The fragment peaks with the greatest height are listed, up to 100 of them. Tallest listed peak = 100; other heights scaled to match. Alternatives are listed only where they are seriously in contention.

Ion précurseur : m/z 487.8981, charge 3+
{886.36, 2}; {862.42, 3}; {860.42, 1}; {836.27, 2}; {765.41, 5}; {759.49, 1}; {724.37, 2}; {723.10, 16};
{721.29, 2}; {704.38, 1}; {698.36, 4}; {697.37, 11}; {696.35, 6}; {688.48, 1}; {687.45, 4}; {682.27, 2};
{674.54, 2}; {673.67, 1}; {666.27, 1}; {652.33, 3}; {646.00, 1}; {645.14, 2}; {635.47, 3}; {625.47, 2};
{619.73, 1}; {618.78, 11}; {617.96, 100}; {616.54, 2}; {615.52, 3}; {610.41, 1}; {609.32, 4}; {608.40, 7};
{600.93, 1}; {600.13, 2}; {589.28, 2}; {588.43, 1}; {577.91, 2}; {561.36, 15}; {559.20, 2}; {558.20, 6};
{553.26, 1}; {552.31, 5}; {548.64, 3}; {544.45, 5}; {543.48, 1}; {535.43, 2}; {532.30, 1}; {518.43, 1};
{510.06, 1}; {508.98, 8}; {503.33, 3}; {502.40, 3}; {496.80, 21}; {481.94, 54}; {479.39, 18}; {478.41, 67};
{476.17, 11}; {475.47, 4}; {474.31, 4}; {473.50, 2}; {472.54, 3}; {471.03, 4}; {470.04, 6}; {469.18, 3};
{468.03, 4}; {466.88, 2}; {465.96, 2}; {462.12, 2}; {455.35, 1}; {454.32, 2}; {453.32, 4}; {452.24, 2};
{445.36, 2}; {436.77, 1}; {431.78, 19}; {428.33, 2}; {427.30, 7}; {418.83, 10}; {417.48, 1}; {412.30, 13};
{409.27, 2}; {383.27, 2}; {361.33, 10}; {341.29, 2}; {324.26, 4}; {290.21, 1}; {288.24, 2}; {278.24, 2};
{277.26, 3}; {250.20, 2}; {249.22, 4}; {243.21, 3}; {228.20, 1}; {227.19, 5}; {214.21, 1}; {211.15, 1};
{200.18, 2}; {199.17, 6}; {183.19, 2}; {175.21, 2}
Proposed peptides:
1. QVLEGVDYMHDR, probability 0.99
Precursor mass error: +0.4 ppm; Explained intensity: 41%; Cleavages seen: 7 of 11; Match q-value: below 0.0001; Precursor neutral mass: 1460.672 Da; Residues whose order the peaks leave open: Q1-V2, G5-V6, H10-R12
Fragment assignments:
m/z 341.29: b3+
m/z 361.33: y5++
m/z 412.30: y10+++
m/z 418.83: y6++
m/z 427.30: y3+
m/z 428.33: y3+ 13C
m/z 452.24: b4-H2O+
m/z 481.94: precursor-H2O+++
m/z 496.80: y8++
m/z 558.20: y4+
m/z 559.20: y4+ 13C
m/z 561.36: y9++
m/z 617.96: y10++
m/z 721.29: y5+

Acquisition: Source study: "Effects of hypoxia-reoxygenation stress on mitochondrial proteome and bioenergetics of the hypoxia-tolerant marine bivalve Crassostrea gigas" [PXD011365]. Origin (species): Magallana gigas. Conditions of this sample: material: gill mitochondria; extract: phosphoprotein-enriched mitochondrial proteins. Proteolysis: trypsin. Fragments were measured at unit resolution, so match them within 0.5 m/z.